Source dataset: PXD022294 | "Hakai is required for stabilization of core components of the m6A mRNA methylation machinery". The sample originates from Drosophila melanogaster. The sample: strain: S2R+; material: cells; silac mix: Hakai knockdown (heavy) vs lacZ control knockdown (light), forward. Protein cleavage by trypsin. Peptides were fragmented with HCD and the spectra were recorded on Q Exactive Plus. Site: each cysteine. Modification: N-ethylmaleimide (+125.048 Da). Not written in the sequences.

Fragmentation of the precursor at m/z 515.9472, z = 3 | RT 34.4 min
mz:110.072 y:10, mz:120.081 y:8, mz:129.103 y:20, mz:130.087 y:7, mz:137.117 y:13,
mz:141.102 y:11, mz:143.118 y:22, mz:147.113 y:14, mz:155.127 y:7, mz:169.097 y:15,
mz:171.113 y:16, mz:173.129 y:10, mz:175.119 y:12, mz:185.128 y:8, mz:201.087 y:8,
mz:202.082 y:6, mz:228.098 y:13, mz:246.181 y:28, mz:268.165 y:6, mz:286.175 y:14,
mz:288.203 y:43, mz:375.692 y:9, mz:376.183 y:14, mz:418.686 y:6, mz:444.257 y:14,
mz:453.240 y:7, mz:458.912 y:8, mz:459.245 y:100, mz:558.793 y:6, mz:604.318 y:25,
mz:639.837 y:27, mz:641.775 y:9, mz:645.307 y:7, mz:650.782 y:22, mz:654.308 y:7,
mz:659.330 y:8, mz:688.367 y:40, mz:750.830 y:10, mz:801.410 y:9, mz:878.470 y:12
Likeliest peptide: VAPAVETPK[Label:13C(6)15N(2)]ETETR[Label:13C(6)15N(4)]
Confidence: firm, 99%
Calculated monoisotopic mass: 1544.8165 Da
Share of listed intensity explained: 44%
Bonds covered: 7 of 13
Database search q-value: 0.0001
Species: Drosophila melanogaster
Order not fixed by the main ion series: V1-A2, V5-T7, P8-K9, E10-E12
Annotation: 143.118 [a2], 171.113 [b2], 185.128 [y1], 268.165 [b3], 286.175 [y2], 459.245 [y12³⁺], 604.318 [y10²⁺], 639.837 [y11²⁺], 645.307 [y5], 688.367 [y12²⁺], 878.470 [y7]